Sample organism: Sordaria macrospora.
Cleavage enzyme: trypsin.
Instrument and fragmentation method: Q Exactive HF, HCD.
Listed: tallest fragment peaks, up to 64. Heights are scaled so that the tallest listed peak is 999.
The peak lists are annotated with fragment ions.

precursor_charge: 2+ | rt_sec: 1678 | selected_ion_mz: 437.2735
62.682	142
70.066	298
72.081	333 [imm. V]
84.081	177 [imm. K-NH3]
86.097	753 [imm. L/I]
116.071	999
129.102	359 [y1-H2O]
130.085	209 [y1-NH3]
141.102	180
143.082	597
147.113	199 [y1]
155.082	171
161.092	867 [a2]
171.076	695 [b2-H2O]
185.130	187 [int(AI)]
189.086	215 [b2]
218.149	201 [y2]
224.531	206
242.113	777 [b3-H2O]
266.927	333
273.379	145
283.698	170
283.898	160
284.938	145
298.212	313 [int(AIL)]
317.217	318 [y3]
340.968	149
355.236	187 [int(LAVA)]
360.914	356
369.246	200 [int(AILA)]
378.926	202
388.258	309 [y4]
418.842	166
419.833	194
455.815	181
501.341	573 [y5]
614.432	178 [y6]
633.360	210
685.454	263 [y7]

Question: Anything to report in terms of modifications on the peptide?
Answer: Nope.

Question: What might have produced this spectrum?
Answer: STAILAVAK (very high, 99%)

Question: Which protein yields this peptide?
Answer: Uncharacterized protein (SMACR_02671, A0A8S9A356), residues 15 to 23.